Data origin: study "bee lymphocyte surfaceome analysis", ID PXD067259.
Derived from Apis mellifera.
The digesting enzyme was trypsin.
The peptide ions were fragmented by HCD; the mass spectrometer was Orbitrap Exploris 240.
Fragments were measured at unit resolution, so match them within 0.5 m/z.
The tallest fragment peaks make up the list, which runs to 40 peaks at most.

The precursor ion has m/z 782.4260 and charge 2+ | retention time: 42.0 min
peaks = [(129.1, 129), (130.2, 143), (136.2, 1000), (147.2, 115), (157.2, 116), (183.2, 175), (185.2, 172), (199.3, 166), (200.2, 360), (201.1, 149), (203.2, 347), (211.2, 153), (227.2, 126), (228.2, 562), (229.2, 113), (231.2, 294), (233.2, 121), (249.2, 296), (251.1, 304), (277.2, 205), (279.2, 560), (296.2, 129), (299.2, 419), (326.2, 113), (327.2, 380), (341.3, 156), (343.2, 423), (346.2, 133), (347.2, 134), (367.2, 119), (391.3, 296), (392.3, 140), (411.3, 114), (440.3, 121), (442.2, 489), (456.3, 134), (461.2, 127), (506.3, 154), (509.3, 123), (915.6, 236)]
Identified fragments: 228.2 (y2-H2O) | 203.2 (a2) | 231.2 (b2) | 915.6 (y9) | 130.2 (y1-NH3) | 129.1 (y1-H2O) | 147.2 (y1)
Possible identities:
1. MVVTFAPAGLTTEVK - 45%